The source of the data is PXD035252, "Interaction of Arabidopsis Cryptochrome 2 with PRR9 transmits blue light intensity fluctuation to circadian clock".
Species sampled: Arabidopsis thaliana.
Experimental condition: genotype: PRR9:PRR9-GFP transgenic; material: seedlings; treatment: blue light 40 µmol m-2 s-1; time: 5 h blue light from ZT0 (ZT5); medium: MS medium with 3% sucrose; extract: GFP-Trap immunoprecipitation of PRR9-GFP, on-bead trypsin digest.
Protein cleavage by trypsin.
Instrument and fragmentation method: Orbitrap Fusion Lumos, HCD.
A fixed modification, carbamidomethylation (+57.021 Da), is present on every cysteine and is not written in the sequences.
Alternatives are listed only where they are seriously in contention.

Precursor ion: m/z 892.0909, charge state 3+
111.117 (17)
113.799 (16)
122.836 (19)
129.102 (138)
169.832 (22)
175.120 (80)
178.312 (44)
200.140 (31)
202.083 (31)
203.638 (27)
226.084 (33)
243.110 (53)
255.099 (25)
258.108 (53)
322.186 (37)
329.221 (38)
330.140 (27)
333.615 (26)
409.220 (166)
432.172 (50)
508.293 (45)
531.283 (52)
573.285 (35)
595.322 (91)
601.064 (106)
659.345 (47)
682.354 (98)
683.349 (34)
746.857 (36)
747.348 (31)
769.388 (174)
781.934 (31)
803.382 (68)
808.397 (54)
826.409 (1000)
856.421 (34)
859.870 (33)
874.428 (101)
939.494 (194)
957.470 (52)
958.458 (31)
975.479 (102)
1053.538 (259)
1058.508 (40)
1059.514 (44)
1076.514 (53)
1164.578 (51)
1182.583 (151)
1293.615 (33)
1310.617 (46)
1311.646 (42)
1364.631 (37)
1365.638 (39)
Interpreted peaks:
- 175.12: y1 +R
- 322.19: y2 +F
- 409.22: y3 +S
- 508.29: y4 +V
- 595.32: y5 +S
- 682.35: y6 +S
- 769.39: y7 +S
- 826.41: y8 +G
- 939.49: y9 +I
- 1053.54: y10 +N
- 1182.58: y11 +E
- 1310.62: y12 +Q
- 329.22: b3 +KVT
- 531.28: b5 +SD
- 659.35: b6 +Q
- 803.38: b8 +GS
- 874.43: b9 +A
- 975.48: b10 +T
- 1076.51: b11 +T
- 1364.63: b14 +SSN
- 746.86: b15++ +Q
- 808.40: y8-H2O
- 1164.58: y11-H2O
- 1293.62: y12-NH3
- 747.35: y14-H2O++
- 856.42: b9-H2O
- 957.47: b10-H2O
- 958.46: b10-NH3
- 1058.51: b11-H2O
- 1059.51: b11-NH3
- 573.29: b12-H2O++
- 859.87: b17-NH3++
- 202.08: SN internal
- 243.11: NQ internal
- 258.11: QE internal
- 330.14: SNQ internal
- 432.17: TSDQ internal
- 1365.64: b14 iso1
Proposed peptides:
#1 KVTSDQGSATTSSNQENIGSSSVSFR, probability 99%
PTMs: none; Elemental formula: C107H176N34O46; Calculated mass: 2673.2478 Da; Matched intensity: 85%; Cleavages seen: 19 of 25